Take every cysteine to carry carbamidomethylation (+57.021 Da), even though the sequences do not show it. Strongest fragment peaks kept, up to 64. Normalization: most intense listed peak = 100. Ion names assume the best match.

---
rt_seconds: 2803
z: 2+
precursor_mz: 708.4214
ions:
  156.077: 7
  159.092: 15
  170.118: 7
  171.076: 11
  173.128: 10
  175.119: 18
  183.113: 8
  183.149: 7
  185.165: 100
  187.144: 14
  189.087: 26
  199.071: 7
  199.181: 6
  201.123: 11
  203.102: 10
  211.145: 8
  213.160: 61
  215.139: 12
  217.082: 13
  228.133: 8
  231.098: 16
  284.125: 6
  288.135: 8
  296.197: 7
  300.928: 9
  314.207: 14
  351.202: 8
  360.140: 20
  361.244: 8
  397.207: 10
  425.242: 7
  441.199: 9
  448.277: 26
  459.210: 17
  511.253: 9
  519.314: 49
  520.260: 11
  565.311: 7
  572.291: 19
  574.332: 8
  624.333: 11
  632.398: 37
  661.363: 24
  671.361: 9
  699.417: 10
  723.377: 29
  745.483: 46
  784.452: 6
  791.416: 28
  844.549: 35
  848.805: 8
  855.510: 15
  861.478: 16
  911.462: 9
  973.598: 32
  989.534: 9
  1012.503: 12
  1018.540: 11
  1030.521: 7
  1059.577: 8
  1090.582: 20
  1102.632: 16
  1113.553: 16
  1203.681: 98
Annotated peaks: 361.244 = y2, 448.277 = y3, 519.314 = y4, 632.398 = y5, 745.483 = y6, 844.549 = y7, 973.598 = y8, 1102.632 = y9, 1203.681 = y10, 213.160 = b2, 314.207 = b3, 572.291 = b5, 671.361 = b6, 784.452 = b7, 296.197 = b3-18, 425.242 = b4-18, 185.165 = a2, 699.417 = p-18^2+, 187.144 = IT-28 internal, 203.102 = TE-28 internal, 215.139 = IT internal, 231.098 = TE internal, 360.140 = TEE internal, 459.210 = TEEV internal
Proposed sequence: VITEEVLLASK(hib)K - about even; else VITEEVLLASKK(hib) - less likely
The fragments leave the site open.
Neutral mass: 1414.828 Da

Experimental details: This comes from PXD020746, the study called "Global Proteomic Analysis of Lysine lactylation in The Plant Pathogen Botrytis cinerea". Digestion of the proteins employed trypsin. Mass spectrometer: Q Exactive HF. Fragmentation method: HCD.